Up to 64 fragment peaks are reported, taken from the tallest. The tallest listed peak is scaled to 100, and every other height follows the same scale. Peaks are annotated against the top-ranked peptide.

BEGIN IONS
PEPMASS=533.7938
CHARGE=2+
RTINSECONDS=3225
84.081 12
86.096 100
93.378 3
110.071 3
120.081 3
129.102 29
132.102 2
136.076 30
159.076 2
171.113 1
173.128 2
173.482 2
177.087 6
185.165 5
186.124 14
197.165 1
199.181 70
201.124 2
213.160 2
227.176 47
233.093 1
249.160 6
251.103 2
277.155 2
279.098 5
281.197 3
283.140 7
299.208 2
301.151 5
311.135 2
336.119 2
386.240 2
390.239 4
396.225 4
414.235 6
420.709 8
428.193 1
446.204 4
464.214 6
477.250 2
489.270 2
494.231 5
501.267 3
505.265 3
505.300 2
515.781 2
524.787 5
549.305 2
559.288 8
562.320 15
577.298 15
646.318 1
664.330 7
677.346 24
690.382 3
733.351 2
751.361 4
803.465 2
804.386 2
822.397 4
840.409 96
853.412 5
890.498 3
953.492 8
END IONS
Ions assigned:
- 177.087: y2+
- 505.300: y5+
- 562.320: y6+
- 677.346: y7+
- 840.409: y8+
- 420.709: y8++
- 953.492: y9+
- 477.250: y9++
- 227.176: b2+
- 390.239: b3+
- 505.265: b4+
- 690.382: b6+
- 803.465: b7+
- 890.498: b8+
- 489.270: b9++
- 159.076: y2-H2O+
- 822.397: y8-H2O+
- 199.181: a2+
- 524.787: precursor-H2O++
- 173.128: internal-LS-CO
- 186.124: internal-GK
- 201.124: internal-LS
- 249.160: internal-LY-CO
- 251.103: internal-YD-CO
- 277.155: internal-LY
- 279.098: internal-YD
- 299.208: internal-GKL
- 301.151: internal-DGK
- 336.119: internal-YDG
- 386.240: internal-GKLS
- 414.235: internal-DGKL
- 464.214: internal-YDGK
- 84.081: imm K-NH3
- 86.096: imm L/I
- 136.076: imm Y
Candidate sequences: {"LLYDGKLSSA": 0.99}
Modified residues: none | Molecular formula: C48H79N11O16 | Theoretical neutral mass: 1065.5706 Da | Precursor error: +2.3 ppm | Explained intensity: 80% | Observed mass: 1065.573 Da | Order not shown by the fragments: none

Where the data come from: Taxonomy: Homo sapiens. Recorded for this sample: run type: fraction series; strain: SK-N-MC expressing HLA-A*02:01; material: cells; health: Ewing sarcoma; treatment: interferon gamma; dose: 100 IU/mL; time: 24 h; extract: HLA class I peptides (bb7.2 immunoprecipitation); fraction: 7. These peptides were analyzed without prior protease digestion. Instrument: Orbitrap Fusion, HCD.